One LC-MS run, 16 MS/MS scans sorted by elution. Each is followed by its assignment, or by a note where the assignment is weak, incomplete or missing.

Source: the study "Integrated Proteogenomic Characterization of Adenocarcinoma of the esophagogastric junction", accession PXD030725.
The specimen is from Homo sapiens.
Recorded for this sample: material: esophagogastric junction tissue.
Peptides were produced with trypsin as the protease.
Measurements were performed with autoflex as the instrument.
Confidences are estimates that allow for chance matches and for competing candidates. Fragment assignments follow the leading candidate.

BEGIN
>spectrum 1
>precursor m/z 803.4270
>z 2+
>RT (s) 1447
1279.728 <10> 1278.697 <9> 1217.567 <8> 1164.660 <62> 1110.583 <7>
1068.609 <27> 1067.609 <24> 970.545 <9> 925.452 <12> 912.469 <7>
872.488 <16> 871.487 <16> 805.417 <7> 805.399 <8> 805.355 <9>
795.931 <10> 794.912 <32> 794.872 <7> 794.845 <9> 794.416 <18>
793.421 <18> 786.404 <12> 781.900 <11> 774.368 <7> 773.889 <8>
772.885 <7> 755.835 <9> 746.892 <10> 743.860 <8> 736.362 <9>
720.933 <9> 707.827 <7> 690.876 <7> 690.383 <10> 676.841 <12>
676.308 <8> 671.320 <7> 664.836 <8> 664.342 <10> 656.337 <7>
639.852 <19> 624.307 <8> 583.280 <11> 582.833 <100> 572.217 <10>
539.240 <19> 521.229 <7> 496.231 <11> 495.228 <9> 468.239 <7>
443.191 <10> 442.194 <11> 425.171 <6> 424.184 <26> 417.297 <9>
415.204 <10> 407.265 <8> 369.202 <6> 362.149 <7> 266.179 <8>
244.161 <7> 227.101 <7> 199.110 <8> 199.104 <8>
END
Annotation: 199.110 a2 | 227.101 b2 | 244.161 y2 | 407.265 internal PPVI | 424.184 b4-H2O | 425.171 b4-NH3 | 442.194 b4 | 521.229 b5-H2O | 539.240 b5 | 582.833 y10²⁺ | 639.852 y11²⁺ | 690.383 y12²⁺ | 794.416 parent-H2O²⁺ | 794.912 parent-NH3²⁺ | 871.487 y7 | 872.488 y7 isotope | 970.545 y8 | 1067.609 y9 | 1068.609 y9 isotope | 1164.660 y10 | 1217.567 b11-NH3 | 1278.697 y11
Possible identities:
- (+26)-EATNPPVIQEEKPK | likely

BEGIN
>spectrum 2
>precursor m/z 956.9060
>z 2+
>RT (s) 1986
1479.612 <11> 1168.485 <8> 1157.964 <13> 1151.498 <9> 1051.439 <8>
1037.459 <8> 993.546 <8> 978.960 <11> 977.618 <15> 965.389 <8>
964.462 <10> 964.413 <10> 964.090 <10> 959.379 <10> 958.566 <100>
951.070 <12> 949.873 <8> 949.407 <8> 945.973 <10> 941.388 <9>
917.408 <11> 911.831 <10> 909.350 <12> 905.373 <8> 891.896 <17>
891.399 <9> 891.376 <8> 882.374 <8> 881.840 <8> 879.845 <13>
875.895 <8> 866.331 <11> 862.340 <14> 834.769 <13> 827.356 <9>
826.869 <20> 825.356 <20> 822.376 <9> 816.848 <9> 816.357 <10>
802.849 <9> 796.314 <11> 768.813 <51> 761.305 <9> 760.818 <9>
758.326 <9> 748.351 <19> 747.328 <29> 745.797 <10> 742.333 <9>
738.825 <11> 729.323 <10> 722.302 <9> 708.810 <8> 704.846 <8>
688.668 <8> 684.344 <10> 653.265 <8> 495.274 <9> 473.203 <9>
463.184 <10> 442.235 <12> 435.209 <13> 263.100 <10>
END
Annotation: 442.235 b4 | 729.323 y7-H2O | 747.328 y7 | 768.813 b14²⁺ | 816.357 b15-H2O²⁺ | 816.848 b15-NH3²⁺ | 825.356 b15²⁺ | 862.340 y8 | 882.374 b16-NH3²⁺ | 1051.439 b9 | 1479.612 b13
Possible identities:
- EKPSYDTETDPSEGLMN | likely

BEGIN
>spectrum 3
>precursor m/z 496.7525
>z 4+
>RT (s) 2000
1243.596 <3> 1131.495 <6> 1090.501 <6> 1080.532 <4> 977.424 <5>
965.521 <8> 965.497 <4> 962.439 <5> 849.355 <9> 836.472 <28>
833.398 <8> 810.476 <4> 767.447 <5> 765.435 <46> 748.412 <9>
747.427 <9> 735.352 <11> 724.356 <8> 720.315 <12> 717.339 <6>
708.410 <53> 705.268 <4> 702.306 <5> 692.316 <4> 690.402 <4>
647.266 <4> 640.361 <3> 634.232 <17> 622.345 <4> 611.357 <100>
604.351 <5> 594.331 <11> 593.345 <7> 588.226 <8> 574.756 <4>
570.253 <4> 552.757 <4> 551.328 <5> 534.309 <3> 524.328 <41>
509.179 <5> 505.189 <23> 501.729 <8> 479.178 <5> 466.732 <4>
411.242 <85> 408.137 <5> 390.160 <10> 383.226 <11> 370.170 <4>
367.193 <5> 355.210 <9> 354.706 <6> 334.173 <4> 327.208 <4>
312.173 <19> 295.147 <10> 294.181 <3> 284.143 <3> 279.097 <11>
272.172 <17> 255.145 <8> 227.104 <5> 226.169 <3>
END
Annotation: 272.172 a2 | 279.097 internal YD | 295.147 y2-NH3 | 312.173 y2 | 354.706 y6²⁺ | 383.226 y7²⁺ | 408.137 internal EYD | 411.242 y3 | 501.729 b8-NH3²⁺ | 505.189 internal PEYD | 524.328 y4 | 574.756 b9²⁺ | 593.345 y5-H2O | 594.331 b5-H2O | 611.357 y5 | 634.232 internal PEYDE | 690.402 y6-H2O | 705.268 internal PEYDEA | 708.410 y6 | 724.356 b6-NH3 | 735.352 y13²⁺ | 747.427 y7-H2O | 748.412 y7-NH3 | 765.435 y7 | 836.472 y8 | 965.521 y9 | 1080.532 y10 | 1131.495 b9-NH3 | 1243.596 y11
Possible identities:
- WISKPEYDEAGPSIVHR | near certain
Modifications: none; Chemical formula: C90H134N24O27; Theoretical neutral mass: 1982.9850 Da; Precursor error: -2.1 ppm; Bonds covered: 11 of 16; Protein's organism: Homo sapiens; Peptide ends: one end was not made by the enzyme

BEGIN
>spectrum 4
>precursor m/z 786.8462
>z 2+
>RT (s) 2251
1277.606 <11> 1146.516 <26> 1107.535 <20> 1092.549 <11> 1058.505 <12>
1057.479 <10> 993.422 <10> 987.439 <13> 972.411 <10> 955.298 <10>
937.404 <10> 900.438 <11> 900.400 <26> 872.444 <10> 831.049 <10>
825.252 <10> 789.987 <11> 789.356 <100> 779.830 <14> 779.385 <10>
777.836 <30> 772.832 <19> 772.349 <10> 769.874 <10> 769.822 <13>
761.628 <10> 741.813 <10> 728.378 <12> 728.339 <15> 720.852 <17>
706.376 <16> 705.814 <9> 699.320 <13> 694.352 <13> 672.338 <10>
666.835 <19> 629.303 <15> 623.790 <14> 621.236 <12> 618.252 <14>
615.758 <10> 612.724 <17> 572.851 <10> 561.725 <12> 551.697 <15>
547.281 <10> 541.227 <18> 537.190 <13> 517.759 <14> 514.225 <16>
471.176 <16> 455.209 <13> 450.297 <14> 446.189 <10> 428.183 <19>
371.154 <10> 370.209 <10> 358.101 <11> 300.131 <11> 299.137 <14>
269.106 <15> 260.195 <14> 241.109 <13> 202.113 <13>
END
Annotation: 260.195 y2 | 299.137 a2 | 428.183 b3 | 623.790 y12²⁺ | 706.376 y6 | 777.836 parent-H2O²⁺ | 900.400 y8 | 987.439 y9
Possible identities:
- YYTSASGDEMVSLK and a sodium ion in place of a proton (+21.982 Da), position not fixed by the fragments | toss-up

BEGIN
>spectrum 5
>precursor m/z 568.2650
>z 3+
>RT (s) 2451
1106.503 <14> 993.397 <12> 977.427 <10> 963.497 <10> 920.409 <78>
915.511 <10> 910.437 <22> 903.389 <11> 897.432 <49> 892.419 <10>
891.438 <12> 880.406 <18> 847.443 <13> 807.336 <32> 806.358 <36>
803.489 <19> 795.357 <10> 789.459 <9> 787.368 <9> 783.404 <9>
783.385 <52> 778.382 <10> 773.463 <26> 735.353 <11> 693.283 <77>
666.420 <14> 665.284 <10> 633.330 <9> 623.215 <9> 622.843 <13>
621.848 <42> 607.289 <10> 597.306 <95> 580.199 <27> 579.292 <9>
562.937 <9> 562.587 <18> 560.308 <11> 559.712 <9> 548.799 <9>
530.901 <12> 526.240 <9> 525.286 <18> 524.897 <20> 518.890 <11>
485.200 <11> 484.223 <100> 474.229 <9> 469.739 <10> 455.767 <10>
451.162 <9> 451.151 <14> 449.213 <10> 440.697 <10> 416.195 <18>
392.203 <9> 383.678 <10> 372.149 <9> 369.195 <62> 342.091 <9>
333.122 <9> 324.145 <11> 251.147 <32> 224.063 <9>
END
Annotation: 251.147 b2 | 369.195 y3 | 383.678 y6-NH3²⁺ | 392.203 y6²⁺ | 449.213 b4 | 484.223 y4 | 562.587 parent-NH3³⁺ | 579.292 y5-H2O | 597.306 y5 | 665.284 a6 | 693.283 b6 | 783.385 y6 | 795.357 y13²⁺ | 806.358 b7 | 880.406 y7-NH3 | 892.419 a8 | 897.432 y7 | 903.389 b8-NH3 | 920.409 b8 | 1106.503 b9
Possible identities:
- LHT(-h2o)DDELNWLDHGR | toss-up
- LHTD(-h2o)DELNWLDHGR | long shot
- LHTDD(-h2o)ELNWLDHGR | long shot
- LHTDDE(-h2o)LNWLDHGR | long shot
These differ only in where the modification sits.
Protein's organism: Homo sapiens

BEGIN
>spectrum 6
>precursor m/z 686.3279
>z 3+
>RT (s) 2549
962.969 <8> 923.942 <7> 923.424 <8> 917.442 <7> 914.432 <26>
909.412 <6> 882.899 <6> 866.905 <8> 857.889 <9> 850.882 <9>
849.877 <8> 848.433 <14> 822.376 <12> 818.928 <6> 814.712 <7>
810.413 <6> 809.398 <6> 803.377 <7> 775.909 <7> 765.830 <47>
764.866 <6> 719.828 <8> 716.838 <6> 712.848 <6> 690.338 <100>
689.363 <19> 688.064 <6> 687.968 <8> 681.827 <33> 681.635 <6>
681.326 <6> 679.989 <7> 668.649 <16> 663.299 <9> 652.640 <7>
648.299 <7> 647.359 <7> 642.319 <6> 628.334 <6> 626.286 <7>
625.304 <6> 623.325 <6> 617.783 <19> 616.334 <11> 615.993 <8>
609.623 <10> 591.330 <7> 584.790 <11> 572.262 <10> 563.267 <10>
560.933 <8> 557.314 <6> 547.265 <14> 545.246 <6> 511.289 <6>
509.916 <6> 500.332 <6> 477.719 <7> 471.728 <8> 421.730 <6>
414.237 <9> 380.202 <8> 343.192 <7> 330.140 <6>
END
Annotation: 343.192 b3 | 414.237 b4 | 572.262 y14³⁺ | 584.790 y9²⁺ | 626.286 b11-H2O²⁺ | 681.326 y11-H2O²⁺ | 681.827 y11-NH3²⁺ | 689.363 y5 | 690.338 y11²⁺ | 765.830 y12²⁺ | 822.376 y13²⁺ | 857.889 y14²⁺ | 882.899 b15-NH3²⁺ | 914.432 y15²⁺
Possible identities:
- TQIAIC(triox)PNNHEVHIYEK | toss-up

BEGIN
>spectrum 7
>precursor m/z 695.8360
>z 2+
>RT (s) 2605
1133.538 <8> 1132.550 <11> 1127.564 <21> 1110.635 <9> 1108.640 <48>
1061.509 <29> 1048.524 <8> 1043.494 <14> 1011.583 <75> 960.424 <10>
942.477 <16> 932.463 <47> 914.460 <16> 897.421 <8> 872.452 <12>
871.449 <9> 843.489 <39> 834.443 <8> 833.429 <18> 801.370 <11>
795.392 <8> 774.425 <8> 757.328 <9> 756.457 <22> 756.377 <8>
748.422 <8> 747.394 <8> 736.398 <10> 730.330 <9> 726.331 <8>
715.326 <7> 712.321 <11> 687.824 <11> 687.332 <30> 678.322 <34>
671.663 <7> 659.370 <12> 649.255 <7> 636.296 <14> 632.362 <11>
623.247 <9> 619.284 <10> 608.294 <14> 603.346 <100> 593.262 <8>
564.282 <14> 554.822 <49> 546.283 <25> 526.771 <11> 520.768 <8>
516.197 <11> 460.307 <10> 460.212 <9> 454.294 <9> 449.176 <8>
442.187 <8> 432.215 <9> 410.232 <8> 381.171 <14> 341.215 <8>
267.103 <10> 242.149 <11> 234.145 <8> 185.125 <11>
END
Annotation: 185.125 b2 | 242.149 b3 | 341.215 b4 | 449.176 y4 | 454.294 b5 | 687.332 parent-NH3²⁺ | 871.449 b10 | 942.477 b11 | 1127.564 b13
Possible identities:
- AIGVLTSGGDAQGMN | likely

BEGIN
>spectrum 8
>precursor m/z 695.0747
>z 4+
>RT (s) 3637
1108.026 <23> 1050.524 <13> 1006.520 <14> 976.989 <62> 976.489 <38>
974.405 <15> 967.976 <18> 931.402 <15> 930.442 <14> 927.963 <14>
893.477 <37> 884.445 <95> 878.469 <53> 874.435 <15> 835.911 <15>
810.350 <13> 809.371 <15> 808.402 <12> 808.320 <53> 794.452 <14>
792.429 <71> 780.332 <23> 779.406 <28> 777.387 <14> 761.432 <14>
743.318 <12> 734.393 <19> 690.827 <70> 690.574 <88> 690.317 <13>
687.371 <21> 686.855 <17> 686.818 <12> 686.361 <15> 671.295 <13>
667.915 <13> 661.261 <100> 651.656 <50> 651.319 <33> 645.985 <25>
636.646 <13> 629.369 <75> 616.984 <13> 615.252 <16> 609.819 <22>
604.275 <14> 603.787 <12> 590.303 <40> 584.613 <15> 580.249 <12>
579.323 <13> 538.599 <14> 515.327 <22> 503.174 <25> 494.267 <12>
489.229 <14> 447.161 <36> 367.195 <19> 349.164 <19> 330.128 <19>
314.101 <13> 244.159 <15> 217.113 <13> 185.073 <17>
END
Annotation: 515.327 y4 | 538.599 y14³⁺ | 629.369 y5 | 651.319 y18³⁺ | 651.656 y18³⁺ isotope | 690.317 parent-NH3⁴⁺ | 690.574 parent-NH3⁴⁺ isotope | 690.827 parent-NH3⁴⁺ 2nd isotope | 792.429 y6 | 835.911 y15²⁺ | 884.445 y16²⁺ | 893.477 y7 | 927.963 y17²⁺ | 967.976 y18-NH3²⁺ | 976.489 y18²⁺ | 976.989 y18²⁺ isotope
Possible identities:
- WFDIDFPSPGPHGGDKETYNNIIR at M+2 | very likely
Modifications: none; Chemical formula: C127H179N33O38; Theoretical neutral mass: 2774.3089 Da; Bonds covered: 9 of 23; Protein's organism: Homo sapiens

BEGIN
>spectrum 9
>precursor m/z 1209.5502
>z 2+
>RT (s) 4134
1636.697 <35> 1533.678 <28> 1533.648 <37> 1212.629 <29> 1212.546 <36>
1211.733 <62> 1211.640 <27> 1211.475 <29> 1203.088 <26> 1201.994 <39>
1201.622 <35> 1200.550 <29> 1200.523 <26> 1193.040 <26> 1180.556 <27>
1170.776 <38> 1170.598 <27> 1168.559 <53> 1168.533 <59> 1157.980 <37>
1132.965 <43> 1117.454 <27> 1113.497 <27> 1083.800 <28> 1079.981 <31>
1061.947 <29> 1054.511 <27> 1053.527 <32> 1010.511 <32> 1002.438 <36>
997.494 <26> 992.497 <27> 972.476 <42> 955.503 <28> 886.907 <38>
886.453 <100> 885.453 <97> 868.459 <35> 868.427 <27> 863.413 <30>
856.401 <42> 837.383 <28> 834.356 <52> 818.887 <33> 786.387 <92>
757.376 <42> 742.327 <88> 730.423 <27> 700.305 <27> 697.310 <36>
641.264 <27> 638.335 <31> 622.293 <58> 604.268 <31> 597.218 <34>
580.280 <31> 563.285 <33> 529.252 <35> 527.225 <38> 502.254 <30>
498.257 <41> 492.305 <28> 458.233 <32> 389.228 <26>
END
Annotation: 458.233 b4-H2O | 498.257 y4 | 622.293 b5-NH3 | 742.327 y6 | 786.387 b6 | 837.383 y7-H2O | 868.427 b7-NH3 | 885.453 b7 | 886.453 b7 isotope | 972.476 b8 | 1053.527 y9 | 1168.533 y10 | 1200.550 parent-H2O²⁺ | 1533.648 y13
Possible identities:
- FIQSYFVSDYDPTIEDSYTK | very likely
Modifications: none; Chemical formula: C112H156N22O38; Theoretical neutral mass: 2417.0951 Da; Precursor error: -3.8 ppm; Bonds covered: 7 of 19; Protein's organism: Homo sapiens; Peptide ends: one end was not made by the enzyme

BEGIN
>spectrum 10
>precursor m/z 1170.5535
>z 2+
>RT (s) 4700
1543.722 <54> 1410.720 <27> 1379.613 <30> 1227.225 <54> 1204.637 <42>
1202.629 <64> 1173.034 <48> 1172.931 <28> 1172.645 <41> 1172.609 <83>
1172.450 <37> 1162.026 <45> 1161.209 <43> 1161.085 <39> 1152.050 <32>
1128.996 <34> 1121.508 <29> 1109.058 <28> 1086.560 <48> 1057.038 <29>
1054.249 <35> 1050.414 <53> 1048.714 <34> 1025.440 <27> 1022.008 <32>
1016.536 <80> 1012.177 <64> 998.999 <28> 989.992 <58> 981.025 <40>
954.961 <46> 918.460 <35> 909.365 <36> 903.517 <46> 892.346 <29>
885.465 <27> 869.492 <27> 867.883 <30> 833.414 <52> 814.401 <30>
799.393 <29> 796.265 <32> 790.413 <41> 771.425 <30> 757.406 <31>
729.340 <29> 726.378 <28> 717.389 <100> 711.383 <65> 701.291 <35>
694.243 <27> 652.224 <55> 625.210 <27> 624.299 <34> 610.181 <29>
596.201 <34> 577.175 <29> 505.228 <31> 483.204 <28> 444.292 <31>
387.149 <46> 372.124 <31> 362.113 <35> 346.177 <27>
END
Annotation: 444.292 y4 | 652.224 b6 | 717.389 y7 | 909.365 b9 | 1016.536 y10 | 1162.026 parent-NH3²⁺ | 1202.629 y12
Possible identities:
- TMMAC(cam)GGSIQTSVN(deam)ALSADVLGR | likely

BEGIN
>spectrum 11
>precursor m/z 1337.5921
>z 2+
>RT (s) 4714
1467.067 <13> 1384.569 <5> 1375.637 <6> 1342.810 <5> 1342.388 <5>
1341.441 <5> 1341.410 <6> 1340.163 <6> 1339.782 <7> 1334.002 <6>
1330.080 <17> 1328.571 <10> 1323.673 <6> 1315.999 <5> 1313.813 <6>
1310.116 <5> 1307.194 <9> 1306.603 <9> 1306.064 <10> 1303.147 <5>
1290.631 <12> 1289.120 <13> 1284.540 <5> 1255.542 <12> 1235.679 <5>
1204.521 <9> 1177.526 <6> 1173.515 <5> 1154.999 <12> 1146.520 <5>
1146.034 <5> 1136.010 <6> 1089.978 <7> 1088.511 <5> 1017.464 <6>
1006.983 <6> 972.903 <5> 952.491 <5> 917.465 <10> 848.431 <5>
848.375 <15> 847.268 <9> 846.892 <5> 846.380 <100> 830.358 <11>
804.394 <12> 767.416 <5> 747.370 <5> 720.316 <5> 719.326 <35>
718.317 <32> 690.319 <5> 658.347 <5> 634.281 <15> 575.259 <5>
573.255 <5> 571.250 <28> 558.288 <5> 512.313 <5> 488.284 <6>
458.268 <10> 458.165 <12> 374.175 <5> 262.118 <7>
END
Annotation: 458.165 b4 | 558.288 internal PEALF | 571.250 b5 | 634.281 y5 | 718.317 b6 | 747.370 y6 | 804.394 y7 | 846.380 b7 | 1136.010 y20-NH3²⁺ | 1177.526 b10 | 1204.521 b21²⁺ | 1290.631 b11 | 1328.571 parent-H2O²⁺ | 1384.569 y12
Possible identities:
- C(cam)PEALFQPSFLGM(ox)ESC(cam)GIHETTF | very likely
Modifications: carbamidomethylation on C1, oxidation on M13 and carbamidomethylation on C16; Chemical formula: C117H172N28O38S3; Theoretical neutral mass: 2673.1549 Da; Precursor error: +5.5 ppm; Bonds covered: 10 of 22; Peptide ends: one end was not made by the enzyme

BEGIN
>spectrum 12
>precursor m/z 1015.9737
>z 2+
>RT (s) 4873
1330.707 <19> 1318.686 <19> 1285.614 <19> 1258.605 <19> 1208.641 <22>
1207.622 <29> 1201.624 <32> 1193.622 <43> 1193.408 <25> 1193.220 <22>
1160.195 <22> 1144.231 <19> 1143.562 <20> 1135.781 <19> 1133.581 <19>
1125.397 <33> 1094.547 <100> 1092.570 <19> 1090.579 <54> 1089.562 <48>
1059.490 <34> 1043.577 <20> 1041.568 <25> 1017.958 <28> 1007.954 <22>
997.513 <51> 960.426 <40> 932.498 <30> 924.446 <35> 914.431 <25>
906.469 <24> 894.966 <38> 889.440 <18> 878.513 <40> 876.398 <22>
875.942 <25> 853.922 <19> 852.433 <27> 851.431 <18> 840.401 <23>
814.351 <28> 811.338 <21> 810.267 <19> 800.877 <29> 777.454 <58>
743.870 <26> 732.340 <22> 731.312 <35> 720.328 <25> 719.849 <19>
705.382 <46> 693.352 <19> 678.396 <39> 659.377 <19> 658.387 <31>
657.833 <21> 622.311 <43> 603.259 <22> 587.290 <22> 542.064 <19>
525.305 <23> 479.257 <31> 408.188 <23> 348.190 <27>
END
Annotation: 678.396 y6 | 777.454 y7 | 810.267 b7-NH3 | 840.401 y14²⁺ | 878.513 y8 | 1041.568 y9 | 1318.686 y11
Possible identities:
- YGMTEMNYYTVLFGVSR | likely

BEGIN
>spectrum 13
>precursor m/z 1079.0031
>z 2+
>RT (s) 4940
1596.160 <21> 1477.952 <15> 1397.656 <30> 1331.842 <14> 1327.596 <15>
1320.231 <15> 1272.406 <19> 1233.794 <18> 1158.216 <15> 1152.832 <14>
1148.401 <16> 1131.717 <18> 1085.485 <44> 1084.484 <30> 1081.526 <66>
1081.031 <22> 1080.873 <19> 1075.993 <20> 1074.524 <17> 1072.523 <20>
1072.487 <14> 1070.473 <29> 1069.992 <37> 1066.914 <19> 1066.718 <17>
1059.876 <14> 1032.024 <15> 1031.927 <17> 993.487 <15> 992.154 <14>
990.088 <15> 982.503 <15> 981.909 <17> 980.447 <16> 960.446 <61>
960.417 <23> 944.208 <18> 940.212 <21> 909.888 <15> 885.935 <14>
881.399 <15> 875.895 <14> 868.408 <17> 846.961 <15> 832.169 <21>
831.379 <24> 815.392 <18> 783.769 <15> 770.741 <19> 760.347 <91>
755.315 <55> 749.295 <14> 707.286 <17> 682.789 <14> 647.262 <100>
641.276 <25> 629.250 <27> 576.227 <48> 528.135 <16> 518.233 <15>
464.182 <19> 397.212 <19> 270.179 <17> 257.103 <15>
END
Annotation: 397.212 y3 | 576.227 b5 | 629.250 b6-H2O | 641.276 y5 | 647.262 b6 | 755.315 y6 | 760.347 b7 | 831.379 b8 | 868.408 y7 | 960.417 b9 | 1069.992 parent-H2O²⁺ | 1070.473 parent-NH3²⁺ | 1084.484 y9 | 1397.656 y12
Possible identities:
- (+26)-TAFDDAIAELDTLNEDSYK | very likely
Modifications: an acetaldehyde adduct on the N-terminus; Theoretical neutral mass: 2155.9797 Da; Precursor error: +5.5 ppm; Bonds covered: 10 of 18; Protein's organism: Homo sapiens

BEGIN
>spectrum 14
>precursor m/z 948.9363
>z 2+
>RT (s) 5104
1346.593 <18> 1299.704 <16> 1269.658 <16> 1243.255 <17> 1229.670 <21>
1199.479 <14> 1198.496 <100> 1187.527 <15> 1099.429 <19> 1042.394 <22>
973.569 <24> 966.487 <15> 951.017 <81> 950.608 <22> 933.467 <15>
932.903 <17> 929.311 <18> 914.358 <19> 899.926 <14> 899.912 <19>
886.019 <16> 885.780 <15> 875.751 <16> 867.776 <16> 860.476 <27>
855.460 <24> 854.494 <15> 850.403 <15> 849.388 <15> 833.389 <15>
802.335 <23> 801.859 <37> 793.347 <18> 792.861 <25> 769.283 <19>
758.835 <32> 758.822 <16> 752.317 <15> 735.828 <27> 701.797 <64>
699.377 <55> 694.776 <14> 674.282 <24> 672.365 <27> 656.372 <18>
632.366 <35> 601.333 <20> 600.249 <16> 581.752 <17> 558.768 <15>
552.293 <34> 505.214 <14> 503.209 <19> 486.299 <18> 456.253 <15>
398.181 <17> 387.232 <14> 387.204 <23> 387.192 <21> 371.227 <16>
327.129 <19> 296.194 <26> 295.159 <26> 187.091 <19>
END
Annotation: 295.159 y2 | 552.293 y5 | 699.377 y6 | 769.283 b7 | 855.460 y8 | 929.311 b8 | 1042.394 b9 | 1099.429 b10 | 1198.496 b11
Possible identities:
- ANPDPNC(cam)C(cam)LGVFGLSLY | very likely
Modifications: carbamidomethylation on C7 and carbamidomethylation on C8; Chemical formula: C83H125N21O26S2; Theoretical neutral mass: 1895.8546 Da; Precursor error: +1.8 ppm; Bonds covered: 7 of 16; Protein's organism: Homo sapiens; Peptide ends: one end was not made by the enzyme

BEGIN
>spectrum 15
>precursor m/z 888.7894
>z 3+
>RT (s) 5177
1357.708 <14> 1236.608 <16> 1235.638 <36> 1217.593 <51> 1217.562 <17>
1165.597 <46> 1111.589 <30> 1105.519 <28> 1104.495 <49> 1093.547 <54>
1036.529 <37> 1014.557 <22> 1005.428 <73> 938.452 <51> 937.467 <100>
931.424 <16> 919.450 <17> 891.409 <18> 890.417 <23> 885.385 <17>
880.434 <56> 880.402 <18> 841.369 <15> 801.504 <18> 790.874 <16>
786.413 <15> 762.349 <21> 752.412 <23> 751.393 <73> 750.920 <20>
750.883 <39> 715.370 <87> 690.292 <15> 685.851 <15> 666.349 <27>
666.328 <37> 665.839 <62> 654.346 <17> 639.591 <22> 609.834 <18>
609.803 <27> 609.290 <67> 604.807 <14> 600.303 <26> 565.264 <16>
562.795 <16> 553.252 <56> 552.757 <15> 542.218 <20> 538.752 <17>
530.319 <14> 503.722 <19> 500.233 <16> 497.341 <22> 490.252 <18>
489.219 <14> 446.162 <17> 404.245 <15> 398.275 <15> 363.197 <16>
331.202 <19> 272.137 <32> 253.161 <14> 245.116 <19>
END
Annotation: 404.245 y4 | 609.803 y13-NH3²⁺ | 751.393 y7 | 880.434 y8 | 919.450 y9-H2O | 937.467 y9 | 1005.428 b10 | 1036.529 y10 | 1093.547 y11 | 1104.495 b11 | 1217.593 b12 | 1235.638 y13
Possible identities:
- ITGTSQADC(cam)AVLIVAAGVGEFEAGISK | very likely
Modifications: carbamidomethylation on C9; Chemical formula: C115H190N30O40S; Theoretical neutral mass: 2663.3476 Da; Precursor error: -0.5 ppm; Bonds covered: 10 of 26; Peptide ends: one end was not made by the enzyme

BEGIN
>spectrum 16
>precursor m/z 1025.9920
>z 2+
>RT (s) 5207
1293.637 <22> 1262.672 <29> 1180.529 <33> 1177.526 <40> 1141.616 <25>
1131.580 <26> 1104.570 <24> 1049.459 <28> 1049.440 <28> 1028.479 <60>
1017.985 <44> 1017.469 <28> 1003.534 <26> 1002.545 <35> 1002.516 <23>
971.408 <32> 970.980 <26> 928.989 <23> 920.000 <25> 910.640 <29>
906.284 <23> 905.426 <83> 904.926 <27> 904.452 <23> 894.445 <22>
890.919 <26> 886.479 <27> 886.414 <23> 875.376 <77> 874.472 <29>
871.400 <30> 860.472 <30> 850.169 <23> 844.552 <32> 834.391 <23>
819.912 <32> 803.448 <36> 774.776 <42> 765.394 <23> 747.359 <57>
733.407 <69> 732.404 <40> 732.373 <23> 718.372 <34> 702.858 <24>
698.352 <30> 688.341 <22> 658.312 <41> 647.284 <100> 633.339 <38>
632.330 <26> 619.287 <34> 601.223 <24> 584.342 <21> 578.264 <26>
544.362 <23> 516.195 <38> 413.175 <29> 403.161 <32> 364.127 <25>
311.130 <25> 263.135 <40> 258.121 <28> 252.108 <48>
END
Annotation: 403.161 b3 | 516.195 b4-H2O | 633.339 y5 | 647.284 b5 | 702.858 y13²⁺ | 732.404 y6 | 803.448 y7 | 874.472 y8 | 904.926 y16²⁺ | 1002.545 y10 | 1017.469 parent-NH3²⁺ | 1049.440 b8 | 1131.580 y11 | 1177.526 b10
Possible identities:
- IEC(cam)MLLC(cam)EGAAAVLDMVR | near certain
Modifications: carbamidomethylation on C3 and carbamidomethylation on C7; Chemical formula: C85H147N23O27S4; Theoretical neutral mass: 2049.9720 Da; Precursor error: -1.2 ppm; Bonds covered: 9 of 17; Protein's organism: Homo sapiens